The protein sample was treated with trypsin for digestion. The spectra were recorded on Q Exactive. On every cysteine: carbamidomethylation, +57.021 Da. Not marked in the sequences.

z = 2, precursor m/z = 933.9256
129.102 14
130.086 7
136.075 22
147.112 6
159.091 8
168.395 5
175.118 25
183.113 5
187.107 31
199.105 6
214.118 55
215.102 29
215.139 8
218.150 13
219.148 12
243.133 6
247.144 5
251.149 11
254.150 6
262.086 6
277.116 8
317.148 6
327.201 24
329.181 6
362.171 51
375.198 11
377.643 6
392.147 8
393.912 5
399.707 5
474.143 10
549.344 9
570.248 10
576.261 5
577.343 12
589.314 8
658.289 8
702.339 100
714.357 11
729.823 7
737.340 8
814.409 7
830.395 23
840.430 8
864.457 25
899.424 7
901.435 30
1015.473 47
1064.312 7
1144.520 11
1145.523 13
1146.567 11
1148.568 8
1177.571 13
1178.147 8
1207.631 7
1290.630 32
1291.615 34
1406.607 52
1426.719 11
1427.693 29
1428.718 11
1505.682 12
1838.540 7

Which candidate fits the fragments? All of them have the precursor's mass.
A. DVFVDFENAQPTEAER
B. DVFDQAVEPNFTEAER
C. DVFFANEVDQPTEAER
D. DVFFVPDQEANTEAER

A fits best. Matched b and y ions per candidate: 12 for A, 5 for B, 7 for C and 5 for D.

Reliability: high
Interpreted peaks: y1 = 175.118 | a2 = 187.107 | int. PT = 199.105 | b2 = 215.102 | int. VF-CO = 219.148 | int. VF = 247.144 | int. FE = 277.116 | b3 = 362.171 | y3 = 375.198 | int. DFE = 392.147 | b5 = 576.261 | y6 = 702.339 | y7 = 830.395 | y8 = 901.435 | y9 = 1015.473 | y10 = 1144.520 | y10 M+1 = 1145.523 | y12 = 1406.607 | y13 = 1505.682